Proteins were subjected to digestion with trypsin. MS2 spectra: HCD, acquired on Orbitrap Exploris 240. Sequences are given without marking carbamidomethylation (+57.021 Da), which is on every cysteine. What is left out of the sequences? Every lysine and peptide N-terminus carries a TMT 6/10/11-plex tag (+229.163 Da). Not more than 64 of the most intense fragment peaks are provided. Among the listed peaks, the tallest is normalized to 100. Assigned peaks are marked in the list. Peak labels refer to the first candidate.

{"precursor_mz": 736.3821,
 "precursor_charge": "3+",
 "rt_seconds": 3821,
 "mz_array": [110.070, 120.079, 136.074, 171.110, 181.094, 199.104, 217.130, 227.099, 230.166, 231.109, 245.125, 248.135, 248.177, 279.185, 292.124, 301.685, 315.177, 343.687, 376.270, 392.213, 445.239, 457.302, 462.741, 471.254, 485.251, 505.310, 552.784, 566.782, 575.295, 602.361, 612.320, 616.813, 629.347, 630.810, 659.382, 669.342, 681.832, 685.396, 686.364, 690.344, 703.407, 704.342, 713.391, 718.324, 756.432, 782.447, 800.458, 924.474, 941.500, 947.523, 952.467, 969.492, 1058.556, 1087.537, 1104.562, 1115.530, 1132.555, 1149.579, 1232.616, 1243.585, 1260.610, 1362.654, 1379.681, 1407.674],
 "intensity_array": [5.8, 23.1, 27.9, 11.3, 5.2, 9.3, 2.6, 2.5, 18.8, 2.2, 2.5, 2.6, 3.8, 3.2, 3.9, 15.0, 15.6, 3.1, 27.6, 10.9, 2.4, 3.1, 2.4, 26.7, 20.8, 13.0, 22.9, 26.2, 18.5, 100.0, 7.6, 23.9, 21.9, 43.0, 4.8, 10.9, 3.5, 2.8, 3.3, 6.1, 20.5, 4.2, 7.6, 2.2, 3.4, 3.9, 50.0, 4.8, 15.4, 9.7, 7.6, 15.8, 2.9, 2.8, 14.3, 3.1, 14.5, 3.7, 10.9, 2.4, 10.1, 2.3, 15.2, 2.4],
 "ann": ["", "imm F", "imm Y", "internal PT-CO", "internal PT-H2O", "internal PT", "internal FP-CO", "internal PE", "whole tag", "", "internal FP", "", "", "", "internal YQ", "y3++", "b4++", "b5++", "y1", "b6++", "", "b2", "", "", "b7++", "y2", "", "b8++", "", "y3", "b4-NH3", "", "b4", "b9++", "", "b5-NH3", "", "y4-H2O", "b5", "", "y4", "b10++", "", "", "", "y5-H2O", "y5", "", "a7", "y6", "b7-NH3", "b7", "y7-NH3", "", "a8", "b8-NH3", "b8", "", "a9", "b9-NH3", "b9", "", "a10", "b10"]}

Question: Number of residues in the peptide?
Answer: A total of 15 residues.

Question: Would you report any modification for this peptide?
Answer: No, nothing to report.

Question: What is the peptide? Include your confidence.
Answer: ARGDGPWYQFPTPEK
Confidence: secure, 99%
Not ruled out: -

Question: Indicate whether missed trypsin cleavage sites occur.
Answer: 1, on the C-terminal side of R2.

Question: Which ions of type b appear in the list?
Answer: b2, b4, b5, b6, b7, b8, b9 and b10.